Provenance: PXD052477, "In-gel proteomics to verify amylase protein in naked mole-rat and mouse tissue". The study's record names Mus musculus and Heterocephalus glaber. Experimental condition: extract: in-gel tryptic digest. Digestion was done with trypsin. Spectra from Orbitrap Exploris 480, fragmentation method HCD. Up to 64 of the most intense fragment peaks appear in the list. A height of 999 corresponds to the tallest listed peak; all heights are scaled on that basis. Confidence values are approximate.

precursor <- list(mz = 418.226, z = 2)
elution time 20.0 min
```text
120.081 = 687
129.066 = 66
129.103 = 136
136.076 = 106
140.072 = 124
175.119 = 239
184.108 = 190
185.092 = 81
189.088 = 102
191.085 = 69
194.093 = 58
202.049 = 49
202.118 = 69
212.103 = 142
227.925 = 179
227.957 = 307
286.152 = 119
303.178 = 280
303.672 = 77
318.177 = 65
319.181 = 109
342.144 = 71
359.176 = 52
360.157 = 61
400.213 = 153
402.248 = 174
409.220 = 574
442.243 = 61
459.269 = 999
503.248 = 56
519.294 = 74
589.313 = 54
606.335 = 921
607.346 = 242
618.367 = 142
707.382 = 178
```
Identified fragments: y1 +R 175.119; y2 +Q 303.178; y3 +V 402.248; y4 +G 459.269; y5 +F 606.335; y5^2 303.672; y6 +T 707.382; y2-17 286.152; y4-17 442.243; y5-17 589.313; b2-18 212.103; b3-18 359.176; b3-17 360.157; a2 202.118; precursor-18^2 409.220; F immonium 120.081
First choice: QTFGVQR (firm, 99%)
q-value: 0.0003; Protein: Neutrophil elastase (LOC101705441, G5C5X4); Protein positions: 97-103; Protein's organism: Heterocephalus glaber; Precursor neutral mass: 834.437 Da; Residues whose order the peaks leave open: none